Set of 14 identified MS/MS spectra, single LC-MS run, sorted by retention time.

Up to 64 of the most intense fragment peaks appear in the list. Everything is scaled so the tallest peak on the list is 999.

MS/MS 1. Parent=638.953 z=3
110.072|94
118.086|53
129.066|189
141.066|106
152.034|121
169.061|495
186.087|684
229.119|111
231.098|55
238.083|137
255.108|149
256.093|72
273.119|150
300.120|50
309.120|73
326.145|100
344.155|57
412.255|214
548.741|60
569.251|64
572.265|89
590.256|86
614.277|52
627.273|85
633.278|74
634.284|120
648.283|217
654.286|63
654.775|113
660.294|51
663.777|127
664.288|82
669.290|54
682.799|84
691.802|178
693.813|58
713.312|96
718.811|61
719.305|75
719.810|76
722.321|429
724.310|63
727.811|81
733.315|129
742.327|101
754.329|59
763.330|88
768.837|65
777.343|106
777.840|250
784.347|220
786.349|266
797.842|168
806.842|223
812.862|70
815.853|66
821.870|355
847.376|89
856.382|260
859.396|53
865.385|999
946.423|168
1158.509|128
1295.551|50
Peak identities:
118.086 → y1
572.265 → y5
784.347 → y7
693.813 → y12^2
722.321 → y13^2
786.349 → y14^2
821.870 → y15^2
865.385 → y16^2
186.087 → b2
273.119 → b3
344.155 → b4
229.119 → y2-H2O
669.290 → y6-H2O
634.284 → y11-H2O^2
713.312 → y13-H2O^2
777.343 → y14-H2O^2
777.840 → y14-NH3^2
812.862 → y15-H2O^2
169.061 → b2-NH3
255.108 → b3-H2O
256.093 → b3-NH3
326.145 → b4-H2O
663.777 → b13-NH3^2
633.278 → precursor-NH3^3
231.098 → int(TE)
110.072 → imm(H)
Top candidate: GQSAQGTSREEPDHSTEV
Est. probability: 0.90

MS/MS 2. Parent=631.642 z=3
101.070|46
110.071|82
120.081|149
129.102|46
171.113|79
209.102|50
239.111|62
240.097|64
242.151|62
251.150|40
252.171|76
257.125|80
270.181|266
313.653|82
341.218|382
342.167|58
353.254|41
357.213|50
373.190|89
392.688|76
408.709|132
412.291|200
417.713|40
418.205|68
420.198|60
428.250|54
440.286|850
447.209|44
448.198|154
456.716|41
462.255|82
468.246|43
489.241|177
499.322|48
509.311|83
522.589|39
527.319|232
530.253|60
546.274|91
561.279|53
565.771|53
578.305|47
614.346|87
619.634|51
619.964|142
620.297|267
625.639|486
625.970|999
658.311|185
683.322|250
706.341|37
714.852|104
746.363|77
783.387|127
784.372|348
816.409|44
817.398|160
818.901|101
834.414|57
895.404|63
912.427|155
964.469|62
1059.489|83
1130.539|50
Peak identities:
418.205 → y3
489.241 → y4
313.653 → y5^2
683.322 → y6
342.167 → y6^2
784.372 → y7
392.688 → y7^2
912.427 → y8
456.716 → y8^2
1059.489 → y9
530.253 → y9^2
1130.539 → y10
565.771 → y10^2
658.311 → y12^2
714.852 → y13^2
783.387 → y14^2
522.589 → y14^3
818.901 → y15^2
257.125 → b2
578.305 → b5
834.414 → b8
417.713 → b8^2
895.404 → y8-NH3
706.341 → y13-NH3^2
239.111 → b2-H2O
240.097 → b2-NH3
447.209 → b4-H2O
448.198 → b4-NH3
561.279 → b5-NH3
746.363 → b7-NH3
373.190 → b7-H2O^2
816.409 → b8-H2O
817.398 → b8-NH3
408.709 → b8-H2O^2
964.469 → b9-NH3
546.274 → b10-H2O^2
101.070 → a1
625.639 → precursor-H2O^3
625.970 → precursor-NH3^3
171.113 → int(LG)
209.102 → int(AH)
251.150 → int(HL)
110.071 → imm(H)
120.081 → imm(F)
Top candidate: QQAHLGQAFQTGHAQRD
Est. probability: 0.99

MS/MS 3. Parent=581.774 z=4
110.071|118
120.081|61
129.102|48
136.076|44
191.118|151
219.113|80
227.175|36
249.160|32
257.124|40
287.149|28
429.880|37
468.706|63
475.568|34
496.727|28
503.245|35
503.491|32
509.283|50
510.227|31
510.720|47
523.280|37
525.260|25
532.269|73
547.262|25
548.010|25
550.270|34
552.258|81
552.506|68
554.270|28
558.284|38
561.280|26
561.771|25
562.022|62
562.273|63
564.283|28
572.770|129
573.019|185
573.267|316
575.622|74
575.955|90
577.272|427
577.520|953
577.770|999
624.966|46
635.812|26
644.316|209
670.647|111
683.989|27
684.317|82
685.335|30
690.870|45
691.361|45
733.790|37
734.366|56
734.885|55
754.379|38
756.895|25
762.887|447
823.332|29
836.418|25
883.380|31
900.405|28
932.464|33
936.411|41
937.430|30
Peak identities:
257.124 → y2
644.316 → y10^2
429.880 → y10^3
475.568 → y11^3
532.269 → y13^3
624.966 → y15^3
670.647 → y16^3
900.405 → b7
635.812 → y10-NH3^2
883.380 → b7-NH3
510.227 → b8-H2O^2
510.720 → b8-NH3^2
287.149 → a2
577.272 → precursor-H2O^4
577.520 → precursor-NH3^4
110.071 → imm(H)
136.076 → imm(Y)
577.770 → precursor-NH3^4 isotope
Top candidate: QWHYDGLHPSYLYNRHHT
Est. probability: 0.90

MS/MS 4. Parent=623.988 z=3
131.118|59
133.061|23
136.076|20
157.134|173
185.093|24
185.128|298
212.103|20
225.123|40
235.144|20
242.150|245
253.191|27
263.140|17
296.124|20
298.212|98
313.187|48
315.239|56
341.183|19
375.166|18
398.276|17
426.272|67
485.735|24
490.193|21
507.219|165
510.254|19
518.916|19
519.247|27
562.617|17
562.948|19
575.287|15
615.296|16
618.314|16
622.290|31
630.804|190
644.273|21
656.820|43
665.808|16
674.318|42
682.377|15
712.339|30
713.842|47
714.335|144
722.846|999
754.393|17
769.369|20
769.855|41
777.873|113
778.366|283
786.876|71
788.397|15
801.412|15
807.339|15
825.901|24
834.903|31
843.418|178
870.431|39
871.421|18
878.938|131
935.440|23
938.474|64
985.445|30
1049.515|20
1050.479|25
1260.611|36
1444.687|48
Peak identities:
133.061 → y1
296.124 → y2
507.219 → y4
644.273 → y5
807.339 → y6
935.440 → y7
1260.611 → y10
630.804 → y10^2
674.318 → y11^2
1444.687 → y12
722.846 → y12^2
786.876 → y13^2
843.418 → y14^2
562.617 → y14^3
878.938 → y15^2
185.128 → b2
298.212 → b3
426.272 → b4
682.377 → b12^2
490.193 → y4-NH3
622.290 → y10-NH3^2
665.808 → y11-NH3^2
713.842 → y12-H2O^2
714.335 → y12-NH3^2
777.873 → y13-H2O^2
778.366 → y13-NH3^2
834.903 → y14-NH3^2
870.431 → y15-NH3^2
157.134 → a2
398.276 → a4
618.314 → precursor-NH3^3
185.093 → int(PS)
212.103 → int(PN)
242.150 → int(LQ)
313.187 → int(ALQ)
375.166 → int(PNY)
510.254 → int(PSPLD)
754.393 → int(PLDKYH)
136.076 → imm(Y)
562.948 → y14^3 isotope
Top candidate: LALQPSPLDKYHPNYN
Est. probability: 0.99

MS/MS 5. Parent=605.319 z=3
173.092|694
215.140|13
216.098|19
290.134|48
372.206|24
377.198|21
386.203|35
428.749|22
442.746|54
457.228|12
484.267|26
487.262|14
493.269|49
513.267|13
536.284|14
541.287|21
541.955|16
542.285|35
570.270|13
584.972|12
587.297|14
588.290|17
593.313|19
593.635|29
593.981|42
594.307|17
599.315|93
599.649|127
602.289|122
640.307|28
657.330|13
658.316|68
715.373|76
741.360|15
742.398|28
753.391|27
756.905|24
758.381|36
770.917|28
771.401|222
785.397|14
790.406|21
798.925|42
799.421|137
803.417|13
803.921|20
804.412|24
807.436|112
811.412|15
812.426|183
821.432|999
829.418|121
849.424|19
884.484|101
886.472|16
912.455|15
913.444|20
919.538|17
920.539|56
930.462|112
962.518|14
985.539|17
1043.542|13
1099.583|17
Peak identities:
173.092 → y2
487.262 → y5
602.289 → y6
715.373 → y7
829.418 → y8
930.462 → y9
1043.542 → y10
658.316 → b6
771.401 → b7
386.203 → b7^2
884.484 → b8
442.746 → b8^2
985.539 → b9
493.269 → b9^2
1099.583 → b10
742.398 → b13^2
821.432 → b15^2
811.412 → y8-H2O
912.455 → y9-H2O
913.444 → y9-NH3
513.267 → y10-H2O^2
640.307 → b6-H2O
753.391 → b7-H2O
377.198 → b7-H2O^2
484.267 → b9-H2O^2
541.287 → b10-H2O^2
812.426 → b15-H2O^2
599.315 → precursor-H2O^3
599.649 → precursor-NH3^3
215.140 → int(TL)
216.098 → int(TN)
Top candidate: ESRPSTLLTNLDRGTPG
Est. probability: 0.99

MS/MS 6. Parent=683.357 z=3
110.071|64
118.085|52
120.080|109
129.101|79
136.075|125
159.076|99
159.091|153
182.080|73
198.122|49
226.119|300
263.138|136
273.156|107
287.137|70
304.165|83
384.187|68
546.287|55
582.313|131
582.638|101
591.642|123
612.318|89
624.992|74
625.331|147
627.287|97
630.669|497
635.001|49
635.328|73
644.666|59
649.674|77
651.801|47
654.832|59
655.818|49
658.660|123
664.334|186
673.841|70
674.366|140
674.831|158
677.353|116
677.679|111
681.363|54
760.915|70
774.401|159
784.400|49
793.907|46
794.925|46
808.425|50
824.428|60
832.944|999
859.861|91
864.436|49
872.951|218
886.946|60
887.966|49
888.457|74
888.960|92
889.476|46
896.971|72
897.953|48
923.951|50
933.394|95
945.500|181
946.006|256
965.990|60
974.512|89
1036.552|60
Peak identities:
118.085 → y1
304.165 → y2
832.944 → y13^2
896.971 → y14^2
945.500 → y15^2
630.669 → y15^3
649.674 → y16^3
159.076 → b2
384.187 → b4
681.363 → b7
808.425 → b14^2
872.951 → b15^2
965.990 → b16^2
824.428 → y13-NH3^2
887.966 → y14-H2O^2
888.457 → y14-NH3^2
664.334 → b7-NH3
864.436 → b15-NH3^2
677.353 → precursor-H2O^3
677.679 → precursor-NH3^3
136.075 → imm(Y)
159.091 → imm(W)
888.960 → y14-NH3^2 isotope
946.006 → y15^2 isotope
Top candidate: TGPQPVTYYKRPVQEWV
Est. probability: 0.90

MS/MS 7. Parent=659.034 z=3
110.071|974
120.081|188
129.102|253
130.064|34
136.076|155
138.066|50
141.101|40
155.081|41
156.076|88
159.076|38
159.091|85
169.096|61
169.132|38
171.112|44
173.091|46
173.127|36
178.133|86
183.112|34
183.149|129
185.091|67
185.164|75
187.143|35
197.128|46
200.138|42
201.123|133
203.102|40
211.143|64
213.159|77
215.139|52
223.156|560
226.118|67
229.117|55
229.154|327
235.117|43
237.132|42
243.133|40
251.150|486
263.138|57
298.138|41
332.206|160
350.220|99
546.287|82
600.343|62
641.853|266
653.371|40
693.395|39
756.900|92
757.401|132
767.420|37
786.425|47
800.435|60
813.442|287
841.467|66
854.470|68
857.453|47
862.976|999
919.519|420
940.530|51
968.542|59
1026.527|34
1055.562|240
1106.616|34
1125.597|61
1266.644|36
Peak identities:
600.343 → y6
786.425 → y7
1055.562 → y10
641.853 → y12^2
756.900 → y14^2
813.442 → y15^2
862.976 → y16^2
919.519 → y17^2
251.150 → b2
350.220 → b3
693.395 → b6
854.470 → y16-NH3^2
332.206 → b3-H2O
223.156 → a2
155.081 → int(TA-H2O)
159.076 → int(SA)
173.091 → int(TA)
173.127 → int(LS-CO)
183.112 → int(LS-H2O)
185.164 → int(LV-CO)
187.143 → int(LT-CO)
197.128 → int(LT-H2O)
201.123 → int(LS)
213.159 → int(LV)
215.139 → int(LT)
110.071 → imm(H)
159.091 → imm(W)
757.401 → y14^2 isotope
Top candidate: HLVLTEARPTAWPRLSAG
Est. probability: 0.99

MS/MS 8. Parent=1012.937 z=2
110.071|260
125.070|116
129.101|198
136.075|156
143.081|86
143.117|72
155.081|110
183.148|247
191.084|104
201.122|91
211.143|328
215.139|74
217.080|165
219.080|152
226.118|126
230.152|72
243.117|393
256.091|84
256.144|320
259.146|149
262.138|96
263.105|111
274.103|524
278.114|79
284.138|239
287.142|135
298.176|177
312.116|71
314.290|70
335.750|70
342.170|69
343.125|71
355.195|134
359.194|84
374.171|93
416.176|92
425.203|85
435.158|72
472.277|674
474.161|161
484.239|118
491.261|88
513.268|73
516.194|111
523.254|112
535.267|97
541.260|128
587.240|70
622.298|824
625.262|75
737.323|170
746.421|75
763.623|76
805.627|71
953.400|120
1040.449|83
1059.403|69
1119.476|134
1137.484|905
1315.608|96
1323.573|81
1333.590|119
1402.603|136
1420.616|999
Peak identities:
491.261 → y5
622.298 → y6
737.323 → y7
953.400 → y9
1137.484 → y11
1323.573 → y12
1420.616 → y13
219.080 → b2
435.158 → b4
1119.476 → y11-H2O
1402.603 → y13-H2O
474.161 → b5-H2O
191.084 → a2
278.114 → a3
256.091 → int(SEG-H2O)
274.103 → int(SEG)
516.194 → int(PSSED)
Top candidate: SMSEGIPWPSSEDMGTARS
Est. probability: 0.99

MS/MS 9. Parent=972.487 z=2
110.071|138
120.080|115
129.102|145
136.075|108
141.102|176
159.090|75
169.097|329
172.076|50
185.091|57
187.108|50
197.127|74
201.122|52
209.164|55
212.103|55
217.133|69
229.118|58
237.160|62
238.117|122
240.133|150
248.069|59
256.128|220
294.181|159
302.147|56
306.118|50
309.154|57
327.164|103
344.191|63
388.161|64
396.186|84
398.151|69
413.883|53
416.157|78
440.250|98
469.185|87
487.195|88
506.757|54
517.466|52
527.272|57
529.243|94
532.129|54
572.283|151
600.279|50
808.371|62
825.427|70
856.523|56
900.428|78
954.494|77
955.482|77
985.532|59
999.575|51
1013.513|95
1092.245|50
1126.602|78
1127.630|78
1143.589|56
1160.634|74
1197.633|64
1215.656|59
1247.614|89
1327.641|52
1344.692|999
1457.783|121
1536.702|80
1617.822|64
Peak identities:
856.523 → y8
1344.692 → y13
1457.783 → y14
1617.822 → y15
169.097 → b2
240.133 → b3
327.164 → b4
487.195 → b5
600.279 → b6
1143.589 → y11-NH3
309.154 → b4-H2O
469.185 → b5-H2O
141.102 → a2
572.283 → a6
238.117 → int(PAS-H2O)
256.128 → int(PAS)
416.157 → int(PASC(cam))
529.243 → int(PASC(cam)L)
Top candidate: APASC(cam)LPSGSC(cam)ARALLLAE
Est. probability: 0.90

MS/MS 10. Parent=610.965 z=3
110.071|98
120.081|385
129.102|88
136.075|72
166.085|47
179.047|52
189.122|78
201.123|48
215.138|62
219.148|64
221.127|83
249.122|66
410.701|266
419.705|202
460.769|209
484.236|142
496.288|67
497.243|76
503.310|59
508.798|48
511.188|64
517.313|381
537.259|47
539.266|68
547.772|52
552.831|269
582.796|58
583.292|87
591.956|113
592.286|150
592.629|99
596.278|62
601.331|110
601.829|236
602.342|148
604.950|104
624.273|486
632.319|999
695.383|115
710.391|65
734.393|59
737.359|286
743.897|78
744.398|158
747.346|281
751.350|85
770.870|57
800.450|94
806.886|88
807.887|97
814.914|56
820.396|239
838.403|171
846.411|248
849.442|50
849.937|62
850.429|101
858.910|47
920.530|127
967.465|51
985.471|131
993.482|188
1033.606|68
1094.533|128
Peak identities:
632.319 → y5
747.346 → y6
846.411 → y7
993.482 → y8
497.243 → y8^2
1094.533 → y9
547.772 → y9^2
511.188 → b5
624.273 → b6
737.359 → b7
838.403 → b8
419.705 → b8^2
985.471 → b9
806.886 → b14^2
201.123 → y2-H2O
820.396 → b8-H2O
410.701 → b8-H2O^2
967.465 → b9-H2O
484.236 → b9-H2O^2
596.278 → a6
215.138 → int(IT)
221.127 → int(TF-CO)
249.122 → int(TF)
110.071 → imm(H)
120.081 → imm(F)
Top candidate: HNSDGIITFVDPRC(cam)IS
Est. probability: 0.99

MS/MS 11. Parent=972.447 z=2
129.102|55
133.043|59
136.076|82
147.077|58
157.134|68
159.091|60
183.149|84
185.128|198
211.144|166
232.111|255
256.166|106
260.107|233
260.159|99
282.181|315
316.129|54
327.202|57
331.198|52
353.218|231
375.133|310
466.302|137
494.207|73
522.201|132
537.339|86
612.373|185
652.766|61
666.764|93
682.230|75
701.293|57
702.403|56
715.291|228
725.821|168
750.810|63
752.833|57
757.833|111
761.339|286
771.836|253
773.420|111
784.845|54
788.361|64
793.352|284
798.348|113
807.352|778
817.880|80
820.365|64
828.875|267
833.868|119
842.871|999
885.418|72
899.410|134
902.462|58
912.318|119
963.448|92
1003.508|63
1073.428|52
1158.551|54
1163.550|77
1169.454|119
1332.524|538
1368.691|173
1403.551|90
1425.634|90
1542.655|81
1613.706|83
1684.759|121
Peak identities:
147.077 → y2
260.159 → y3
331.198 → y4
612.373 → y7
260.107 → b2
375.133 → b3
522.201 → b4
682.230 → b5
912.318 → b7
1169.454 → b9
1332.524 → b10
666.764 → b10^2
715.291 → b11^2
1542.655 → b12
771.836 → b12^2
1613.706 → b13
807.352 → b13^2
842.871 → b14^2
899.410 → b15^2
798.348 → b13-H2O^2
833.868 → b14-H2O^2
133.043 → a1
232.111 → a2
494.207 → a4
963.448 → precursor-H2O^2
157.134 → int(LA-CO)
183.149 → int(PL-CO)
185.128 → int(LA)
211.144 → int(PL)
256.166 → int(LAA)
282.181 → int(PLA)
327.202 → int(AALA)
353.218 → int(PLAA)
466.302 → int(PLAAL)
537.339 → int(PLAALA)
136.076 → imm(Y)
Top candidate: C(cam)VDFC(cam)TEKEYPLAALAG
Est. probability: 0.99

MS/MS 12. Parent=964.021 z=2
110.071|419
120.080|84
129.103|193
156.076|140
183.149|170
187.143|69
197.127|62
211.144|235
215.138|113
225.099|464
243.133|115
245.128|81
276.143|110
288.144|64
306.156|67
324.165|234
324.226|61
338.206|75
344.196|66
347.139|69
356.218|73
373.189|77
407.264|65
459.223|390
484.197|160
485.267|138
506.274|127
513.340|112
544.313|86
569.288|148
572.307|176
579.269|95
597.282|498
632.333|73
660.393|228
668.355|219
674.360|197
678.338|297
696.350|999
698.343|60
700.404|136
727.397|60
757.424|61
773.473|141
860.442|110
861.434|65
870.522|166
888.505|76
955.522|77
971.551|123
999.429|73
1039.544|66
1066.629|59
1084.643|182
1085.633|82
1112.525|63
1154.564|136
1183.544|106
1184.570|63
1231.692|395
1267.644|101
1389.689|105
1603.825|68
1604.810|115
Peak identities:
660.393 → y6
773.473 → y7
888.505 → y8
1231.692 → y11
225.099 → b2
324.165 → b3
484.197 → b4
597.282 → b5
696.350 → b6
1039.544 → b9
1154.564 → b10
1267.644 → b11
243.133 → y2-H2O
306.156 → b3-H2O
579.269 → b5-H2O
678.338 → b6-H2O
569.288 → a5
668.355 → a6
187.143 → int(LT-CO)
197.127 → int(VP)
215.138 → int(LT)
245.128 → int(PF)
344.196 → int(VPF)
347.139 → int(SVC(cam))
373.189 → int(VC(cam)L)
459.223 → int(PFVD)
572.307 → int(PFVDI)
700.404 → int(PFVDIK)
110.071 → imm(H)
120.080 → imm(F)
Top candidate: HSVC(cam)LVPFVDIKGLTLE
Est. probability: 0.99

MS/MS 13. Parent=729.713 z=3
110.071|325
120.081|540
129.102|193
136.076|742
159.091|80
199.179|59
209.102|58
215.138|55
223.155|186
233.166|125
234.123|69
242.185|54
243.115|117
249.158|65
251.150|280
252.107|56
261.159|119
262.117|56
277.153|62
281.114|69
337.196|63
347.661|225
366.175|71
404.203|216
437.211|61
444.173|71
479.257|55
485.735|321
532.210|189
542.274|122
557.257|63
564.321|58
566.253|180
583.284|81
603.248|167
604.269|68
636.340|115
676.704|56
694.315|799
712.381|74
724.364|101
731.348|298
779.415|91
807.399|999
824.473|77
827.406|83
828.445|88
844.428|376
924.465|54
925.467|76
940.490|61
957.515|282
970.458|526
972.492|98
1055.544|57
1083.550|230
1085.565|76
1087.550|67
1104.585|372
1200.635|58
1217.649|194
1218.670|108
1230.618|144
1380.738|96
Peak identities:
281.114 → y2
532.210 → y4
603.248 → y5
731.348 → y6
844.428 → y7
957.515 → y8
479.257 → y8^2
1104.585 → y9
1217.649 → y10
1380.738 → y11
251.150 → b2
366.175 → b3
437.211 → b4
566.253 → b5
694.315 → b6
347.661 → b6^2
807.399 → b7
404.203 → b7^2
970.458 → b8
485.735 → b8^2
1083.550 → b9
542.274 → b9^2
1230.618 → b10
828.445 → b14^2
827.406 → y7-NH3
940.490 → y8-NH3
1087.550 → y9-NH3
1200.635 → y10-NH3
223.155 → a2
1055.544 → a9
209.102 → int(AH)
233.166 → int(LF-CO)
234.123 → int(NF-CO)
242.185 → int(LK)
249.158 → int(IY-CO)
252.107 → int(HN)
261.159 → int(LF)
262.117 → int(NF)
277.153 → int(IY)
337.196 → int(KAH)
444.173 → int(DAEQ)
110.071 → imm(H)
120.081 → imm(F)
136.076 → imm(Y)
Top candidate: HLDAEQIYLFILKAHNFD
Est. probability: 0.99

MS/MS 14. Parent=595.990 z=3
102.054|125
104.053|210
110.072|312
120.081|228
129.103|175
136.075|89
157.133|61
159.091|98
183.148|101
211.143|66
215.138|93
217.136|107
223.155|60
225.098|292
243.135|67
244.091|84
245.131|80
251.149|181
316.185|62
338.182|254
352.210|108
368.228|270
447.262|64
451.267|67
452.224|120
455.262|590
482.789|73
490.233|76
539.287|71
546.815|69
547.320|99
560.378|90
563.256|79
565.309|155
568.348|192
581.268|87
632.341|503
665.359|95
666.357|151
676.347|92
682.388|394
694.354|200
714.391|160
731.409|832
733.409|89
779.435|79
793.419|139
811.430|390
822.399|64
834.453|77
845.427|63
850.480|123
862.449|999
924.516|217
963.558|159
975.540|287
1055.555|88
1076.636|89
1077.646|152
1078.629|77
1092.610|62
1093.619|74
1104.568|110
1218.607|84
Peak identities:
368.228 → y3
455.262 → y4
568.348 → y5
682.388 → y6
811.430 → y7
924.516 → y8
1055.555 → y9
632.341 → b5
731.409 → b6
862.449 → b7
975.540 → b8
1104.568 → b9
666.357 → b11^2
665.359 → y6-NH3
793.419 → y7-H2O
845.427 → b7-NH3
834.453 → a7
215.138 → int(LE-CO)
217.136 → int(ML-CO)
223.155 → int(HL-CO)
225.098 → int(SH)
243.135 → int(LE)
244.091 → int(QD)
245.131 → int(ML)
251.149 → int(HL)
338.182 → int(ISH)
451.267 → int(ISHL)
452.224 → int(NISH)
490.233 → int(FQDV)
102.054 → imm(E)
104.053 → imm(M)
110.072 → imm(H)
120.081 → imm(F)
Top candidate: KLFQDVMLENISHLV
Est. probability: 0.99

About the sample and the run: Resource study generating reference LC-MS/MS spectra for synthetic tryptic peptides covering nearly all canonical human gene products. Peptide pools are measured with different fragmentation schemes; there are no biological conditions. Fragmentation | HCD. No biological sample was used; the peptides were synthesised.